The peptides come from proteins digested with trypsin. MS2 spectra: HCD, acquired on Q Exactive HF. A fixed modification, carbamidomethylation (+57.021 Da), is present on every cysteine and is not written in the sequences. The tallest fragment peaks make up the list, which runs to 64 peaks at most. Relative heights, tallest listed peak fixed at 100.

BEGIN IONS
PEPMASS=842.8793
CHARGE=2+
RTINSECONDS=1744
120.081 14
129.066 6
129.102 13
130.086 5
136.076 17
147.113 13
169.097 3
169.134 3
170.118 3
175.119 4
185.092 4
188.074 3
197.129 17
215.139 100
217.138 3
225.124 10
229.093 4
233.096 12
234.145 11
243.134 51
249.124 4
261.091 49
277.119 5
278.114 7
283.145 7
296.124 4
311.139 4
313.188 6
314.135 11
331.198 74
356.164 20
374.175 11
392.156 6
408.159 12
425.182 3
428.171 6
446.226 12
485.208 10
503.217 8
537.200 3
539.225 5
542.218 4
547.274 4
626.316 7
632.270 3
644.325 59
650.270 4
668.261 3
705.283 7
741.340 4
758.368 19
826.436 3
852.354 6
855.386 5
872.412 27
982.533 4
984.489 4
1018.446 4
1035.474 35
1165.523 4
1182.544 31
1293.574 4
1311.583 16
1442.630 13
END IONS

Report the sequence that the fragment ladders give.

Precursor neutral mass is 1683.744 Da (m/z 842.8793, charge state 2+).

The y ions, taken from the C-terminus, build up from water plus a proton (19.018):
y1 147.113: +128.095 = K
y2 234.145: +87.032 = S
y3 331.198: +97.053 = P
y4 446.226: +115.028 = D
y5 547.274: +101.048 = T
y6 644.325: +97.051 = P
y7 758.368: +114.043 = N
y8 872.412: +114.044 = N
y9 1035.474: +163.062 = Y
y10 1182.544: +147.070 = F
y11 1311.583: +129.039 = E
y12 1442.630: +131.047 = M
Whole peptide (MH+) minus the last y ion: 242.12 = perhaps E + L/I, or K + N, or N + Q (order unknown)

From the N-terminus, the b series, with one proton (1.007) as its origin:
b2 243.134: +242.127 = perhaps E + L/I, or K + N (order unknown)
b3 374.175: +131.041 = M
b4 503.217: +129.042 = E

Reading, N- to C-terminus: (242.127 Da)MEFYNNPTDPSK (unresolved stretches are given as masses).

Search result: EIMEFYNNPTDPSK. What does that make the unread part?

242.127 Da is EI, whose residues add up to 242.127.
Calculated mass 1683.745 Da; observed 1683.744 Da.

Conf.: 99%
Ions assigned: Imm-F = 120.08, y1-18 = 129.10, y1-17 = 130.09, Imm-Y = 136.08, y1 = 147.11, internal-PS = 185.09, a2 = 215.14, b2-18 = 225.12, internal-NN = 229.09, internal-ME-28 = 233.10, y2 = 234.15, b2 = 243.13, internal-EF-28 = 249.12, internal-ME = 261.09, internal-EF = 277.12, internal-YN = 278.11, internal-FY-28 = 283.15, internal-PTD-18 = 296.12, internal-FY = 311.14, y3-18 = 313.19, internal-PTD = 314.14, y3 = 331.20, b3-18 = 356.16, b3 = 374.18, internal-YNN = 392.16, internal-MEF = 408.16, internal-FYN = 425.18, y4 = 446.23, b4-18 = 485.21, b4 = 503.22, internal-FYNN = 539.23, y5 = 547.27, y6-18 = 626.32, b5-18 = 632.27, y6 = 644.33, y7-17 = 741.34, y7 = 758.37, y8-17 = 855.39, y8 = 872.41, y9-17 = 1018.45, y9 = 1035.47, y10-17 = 1165.52, y10 = 1182.54, y11-18 = 1293.57, y11 = 1311.58, y12 = 1442.63